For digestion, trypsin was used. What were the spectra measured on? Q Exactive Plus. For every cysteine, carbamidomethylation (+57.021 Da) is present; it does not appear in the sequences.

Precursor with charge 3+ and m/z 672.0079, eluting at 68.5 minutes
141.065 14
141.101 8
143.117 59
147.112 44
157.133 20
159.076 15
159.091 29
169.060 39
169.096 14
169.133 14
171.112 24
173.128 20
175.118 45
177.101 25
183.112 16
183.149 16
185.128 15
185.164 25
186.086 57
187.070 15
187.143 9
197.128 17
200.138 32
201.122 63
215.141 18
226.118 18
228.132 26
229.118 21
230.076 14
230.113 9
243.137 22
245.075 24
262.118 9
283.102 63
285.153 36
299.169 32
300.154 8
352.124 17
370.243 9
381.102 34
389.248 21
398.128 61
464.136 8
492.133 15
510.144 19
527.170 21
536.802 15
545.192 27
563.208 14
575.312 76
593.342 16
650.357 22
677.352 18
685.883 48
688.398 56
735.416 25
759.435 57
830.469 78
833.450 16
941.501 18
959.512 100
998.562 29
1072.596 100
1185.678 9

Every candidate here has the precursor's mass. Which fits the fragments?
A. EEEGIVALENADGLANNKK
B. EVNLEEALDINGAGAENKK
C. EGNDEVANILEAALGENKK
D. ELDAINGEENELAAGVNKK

The answer is C, EGNDEVANILEAALGENKK. Matched b and y ions per candidate: 2 for A, 3 for B, 14 for C and 3 for D.

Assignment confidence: 99%
Labelled peaks:
143.117  internal-VA-CO
147.112  y1
157.133  internal-AL-CO
159.076  a2
169.060  b2-H2O
171.112  internal-VA
185.128  internal-AL
186.086  internal-AN
187.070  b2
200.138  internal-NI-CO
201.122  internal-EV-CO
228.132  internal-NI
229.118  internal-EV
230.076  internal-ND
245.075  internal-DE
283.102  b3-H2O
285.153  internal-VAN
299.169  internal-ANI
300.154  internal-EVA
389.248  y3
398.128  b4-H2O
527.170  b5-H2O
536.802  y10^2
575.312  y5
593.342  y11^2
685.883  y13^2
688.398  y6
735.416  y14^2
759.435  y7
830.469  y8
941.501  y9-H2O
959.512  y9
1072.596  y10
1185.678  y11